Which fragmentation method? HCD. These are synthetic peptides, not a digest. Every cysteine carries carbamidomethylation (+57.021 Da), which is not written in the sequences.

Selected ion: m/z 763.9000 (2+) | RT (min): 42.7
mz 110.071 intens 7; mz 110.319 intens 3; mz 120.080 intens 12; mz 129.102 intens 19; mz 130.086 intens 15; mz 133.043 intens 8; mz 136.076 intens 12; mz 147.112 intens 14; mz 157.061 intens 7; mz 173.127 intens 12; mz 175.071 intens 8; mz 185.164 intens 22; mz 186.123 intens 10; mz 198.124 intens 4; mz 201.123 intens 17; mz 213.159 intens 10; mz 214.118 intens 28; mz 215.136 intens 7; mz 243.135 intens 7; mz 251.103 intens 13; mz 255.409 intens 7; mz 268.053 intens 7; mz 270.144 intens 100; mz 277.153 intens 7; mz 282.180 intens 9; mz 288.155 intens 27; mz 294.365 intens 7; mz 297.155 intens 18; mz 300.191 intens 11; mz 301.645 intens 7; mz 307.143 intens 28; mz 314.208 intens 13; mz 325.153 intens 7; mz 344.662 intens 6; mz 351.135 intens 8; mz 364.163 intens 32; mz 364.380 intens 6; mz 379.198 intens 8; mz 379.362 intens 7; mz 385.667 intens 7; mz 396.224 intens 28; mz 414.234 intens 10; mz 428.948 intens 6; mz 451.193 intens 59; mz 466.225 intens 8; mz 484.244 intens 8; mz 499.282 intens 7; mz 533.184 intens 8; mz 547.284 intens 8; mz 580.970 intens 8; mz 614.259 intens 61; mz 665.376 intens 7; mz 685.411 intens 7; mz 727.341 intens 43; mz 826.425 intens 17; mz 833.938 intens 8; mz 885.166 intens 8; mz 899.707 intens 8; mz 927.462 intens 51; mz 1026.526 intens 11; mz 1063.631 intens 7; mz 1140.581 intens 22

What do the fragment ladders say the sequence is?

From precursor m/z 763.9000 and charge 2+, the neutral mass comes to 1525.785 Da.

Stepping through the y ions from the C-terminus, beginning from water plus a proton (19.018):
y1 147.112: +128.094 = K
y2 307.143: +160.031 = C(+57.02)
y3 364.163: +57.020 = G
y4 451.193: +87.030 = S
y5 614.259: +163.066 = Y
y6 727.341: +113.082 = L/I
y8 927.462: +200.121 = a gap that fits L/I + S, or T + V (order open)
y9 1026.526: +99.064 = V
y10 1140.581: +114.055 = N
MH+ minus the last y ion: 386.21 = a gap of unknown composition

Here is the b series, read from the N-terminus and starting from a proton (1.007):
b2 175.071: +174.064 = possibly S + S
b3 288.155: +113.084 = L/I

Joining the ladders at b 288.155 and y 1140.581: 99.06 = V

Reading, N- to C-terminus: [174.064]LVNV[200.121]LYSGCK (unresolved stretches are given as masses). Leu and Ile weigh the same, so both are written L.

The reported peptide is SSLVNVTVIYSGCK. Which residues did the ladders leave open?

- SS: calculated 174.064, observed 174.064
- TV: calculated 200.116, observed 200.121
The whole peptide comes to 1525.781 Da, against 1525.785 measured.

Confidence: near certain
Identified fragments: {"147.112": "y1", "307.143": "y2", "364.163": "y3", "451.193": "y4", "614.259": "y5", "727.341": "y6", "927.462": "y8", "1026.526": "y9", "1140.581": "y10", "175.071": "b2", "288.155": "b3", "129.102": "y1-H2O", "130.086": "y1-NH3", "157.061": "b2-H2O", "270.144": "b3-H2O", "484.244": "b5-NH3", "173.127": "int(SL-CO)", "185.164": "int(LV-CO)", "186.123": "int(VN-CO)", "201.123": "int(SL)", "213.159": "int(LV)", "214.118": "int(VN)", "251.103": "int(YS)", "277.153": "int(IY)", "282.180": "int(SLV-H2O)", "300.191": "int(SLV)", "314.208": "int(TVI)", "414.234": "int(SLVN)", "133.043": "imm C(cam)", "136.076": "imm Y"}